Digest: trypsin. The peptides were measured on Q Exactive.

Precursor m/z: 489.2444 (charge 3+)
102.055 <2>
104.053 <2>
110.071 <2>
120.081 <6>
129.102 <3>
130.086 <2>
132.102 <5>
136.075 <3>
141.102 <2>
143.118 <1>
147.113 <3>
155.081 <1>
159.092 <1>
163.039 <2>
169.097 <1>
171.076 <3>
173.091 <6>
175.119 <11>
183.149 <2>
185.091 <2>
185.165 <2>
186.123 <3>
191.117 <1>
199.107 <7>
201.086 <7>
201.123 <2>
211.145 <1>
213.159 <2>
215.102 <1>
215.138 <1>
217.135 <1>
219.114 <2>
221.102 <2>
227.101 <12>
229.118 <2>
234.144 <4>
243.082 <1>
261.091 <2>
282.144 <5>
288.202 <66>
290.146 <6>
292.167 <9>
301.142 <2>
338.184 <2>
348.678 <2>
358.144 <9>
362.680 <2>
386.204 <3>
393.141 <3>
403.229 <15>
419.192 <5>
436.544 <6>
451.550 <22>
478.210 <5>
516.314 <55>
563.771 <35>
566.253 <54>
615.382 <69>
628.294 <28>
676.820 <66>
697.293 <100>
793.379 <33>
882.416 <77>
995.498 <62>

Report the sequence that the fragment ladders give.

Neutral mass 1464.711 Da (precursor m/z 489.2444, 3+).

y series (read from the C-terminus; start 19.018, water plus a proton):
y1 175.119: +156.101 = R
y2 290.146: +115.027 = D
y3 419.192: +129.046 = E
y4 566.253: +147.061 = F
y5 697.293: +131.040 = M
y6 882.416: +185.123 = K(+57.02)
y7 995.498: +113.082 = L/I
Interval from the last y ion to the full peptide (MH+): 470.22 = residues left unassigned

Together the steps give [gap 470.22]LK[+57.0215]MFEDR, with each open stretch written as its mass. Each L may be isoleucine.

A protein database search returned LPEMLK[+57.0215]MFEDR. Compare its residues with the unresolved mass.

470.22: LPEM, 470.220 by calculation
Calculated mass 1464.711 Da; observed 1464.711 Da.

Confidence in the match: high, 90%
Explained peaks: 697.293 = y5 | 882.416 = y6 | 676.820 = y10^2+ | 995.498 = y7 | 566.253 = y4 | 563.771 = y8^2+ | 628.294 = y9^2+ | 451.550 = y10^3+ | 227.101 = internal-PE | 175.119 = y1 | 358.144 = internal-PEM | 199.107 = internal-PE-CO | 290.146 = y2 | 120.081 = imm(F) | 419.192 = y3 | 104.053 = imm(M) | 261.091 = internal-EM | 102.055 = imm(E) | 183.149 = a2 | 243.082 = internal-EM-H2O | 211.145 = b2